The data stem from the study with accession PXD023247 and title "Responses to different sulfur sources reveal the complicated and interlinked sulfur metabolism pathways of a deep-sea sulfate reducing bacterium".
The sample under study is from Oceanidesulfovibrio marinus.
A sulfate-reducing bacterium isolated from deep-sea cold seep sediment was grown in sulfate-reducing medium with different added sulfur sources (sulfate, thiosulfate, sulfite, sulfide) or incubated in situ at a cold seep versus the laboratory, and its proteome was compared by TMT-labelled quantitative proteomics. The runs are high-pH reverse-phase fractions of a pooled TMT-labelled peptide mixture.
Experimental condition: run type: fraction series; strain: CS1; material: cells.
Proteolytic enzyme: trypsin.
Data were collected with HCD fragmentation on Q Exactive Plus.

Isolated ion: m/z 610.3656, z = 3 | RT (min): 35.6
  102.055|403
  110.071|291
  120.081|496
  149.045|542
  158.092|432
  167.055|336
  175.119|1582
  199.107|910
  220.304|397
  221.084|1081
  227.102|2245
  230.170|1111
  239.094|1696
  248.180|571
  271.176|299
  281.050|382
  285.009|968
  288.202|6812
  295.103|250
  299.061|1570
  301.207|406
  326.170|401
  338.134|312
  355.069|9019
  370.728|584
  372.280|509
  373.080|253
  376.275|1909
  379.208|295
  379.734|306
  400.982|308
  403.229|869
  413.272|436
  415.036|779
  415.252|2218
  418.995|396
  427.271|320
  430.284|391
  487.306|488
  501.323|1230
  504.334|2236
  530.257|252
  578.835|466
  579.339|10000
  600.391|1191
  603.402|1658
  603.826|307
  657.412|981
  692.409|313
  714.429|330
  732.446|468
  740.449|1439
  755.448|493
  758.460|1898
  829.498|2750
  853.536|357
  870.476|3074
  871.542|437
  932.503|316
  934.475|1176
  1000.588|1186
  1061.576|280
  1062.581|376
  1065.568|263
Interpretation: [+229.1629]-TVAVGTIEPEVQK[+229.1629], secure
Mods: a TMT 6/10/11-plex tag on the N-terminus and a TMT 6/10/11-plex tag on K13
Chemical formula: C76[13C]8H143N17[15N]2O25
Calculated mass: 1828.0712 Da
Precursor mass error: +2.1 ppm
Bond coverage: 11 of 12
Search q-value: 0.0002
Taxon: Oceanidesulfovibrio marinus
Observed mass: 1828.075 Da
Order not fixed by the main ion series: T1-V2
Assignments: 102.055 is immonium E, 230.170 is tag ion, 326.170 is internal PEV, 376.275 is y1, 415.252 is y5(2+), 430.284 is b2, 487.306 is y2-NH3, 501.323 is b3, 504.334 is y2, 600.391 is b4, 603.402 is y3, 657.412 is b5, 714.429 is y4-H2O, 732.446 is y4, 740.449 is b6-H2O, 758.460 is b6, 829.498 is y5, 853.536 is b7-H2O, 871.542 is b7, 1000.588 is b8